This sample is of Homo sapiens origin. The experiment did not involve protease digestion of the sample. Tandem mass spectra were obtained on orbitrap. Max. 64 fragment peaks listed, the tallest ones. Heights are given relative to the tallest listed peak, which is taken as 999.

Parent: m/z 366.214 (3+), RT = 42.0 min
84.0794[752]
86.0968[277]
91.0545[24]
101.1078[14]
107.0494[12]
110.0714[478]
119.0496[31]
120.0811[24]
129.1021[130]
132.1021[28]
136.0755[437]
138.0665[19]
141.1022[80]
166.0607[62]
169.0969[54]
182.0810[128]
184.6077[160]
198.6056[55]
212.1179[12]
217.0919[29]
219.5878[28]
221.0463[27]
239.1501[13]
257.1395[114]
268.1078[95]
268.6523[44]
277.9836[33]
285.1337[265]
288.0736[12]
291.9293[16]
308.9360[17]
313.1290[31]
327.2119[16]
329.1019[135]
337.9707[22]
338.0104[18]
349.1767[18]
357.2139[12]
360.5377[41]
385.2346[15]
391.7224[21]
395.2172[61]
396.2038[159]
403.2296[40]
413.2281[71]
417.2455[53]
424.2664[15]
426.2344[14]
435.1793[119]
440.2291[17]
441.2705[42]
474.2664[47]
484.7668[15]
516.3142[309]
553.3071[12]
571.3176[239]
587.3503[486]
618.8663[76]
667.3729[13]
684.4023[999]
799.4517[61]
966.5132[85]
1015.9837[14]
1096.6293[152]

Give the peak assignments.
132.1021 y1 | 417.2455 y3 | 516.3142 y4 | 587.3503 y5 | 684.4023 y6 | 484.7668 y8(2+) | 413.2281 b3 | 667.3729 y6-17 | 395.2172 b3-18 | 396.2038 b3-17 | 198.6056 b3-17(2+) | 474.2664 b8-18(2+) | 101.1078 a1 | 385.2346 a3 | 360.5377 precursor-17(3+) | 1096.6293 precursor | 141.1022 int. PA-28 | 169.0969 int. PA | 257.1395 int. FH-28 | 285.1337 int. FH | 327.2119 int. AVR | 424.2664 int. PAVR | 553.3071 int. PAVRE | 84.0794 imm K-17 | 86.0968 imm L/I | 110.0714 imm H | 120.0811 imm F

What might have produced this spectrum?
- KFHPAVREL (prob. 99%)

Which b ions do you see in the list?
b3.

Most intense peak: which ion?
m/z 684.4023 is y6: the last 6 residues (PAVREL), charge 1+.

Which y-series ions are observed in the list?
y1, y3, y4, y5, y6 and y8.

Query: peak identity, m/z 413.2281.
The signal at m/z 413.2281 is annotated b3: the first 3 residues (KFH), charge 1+.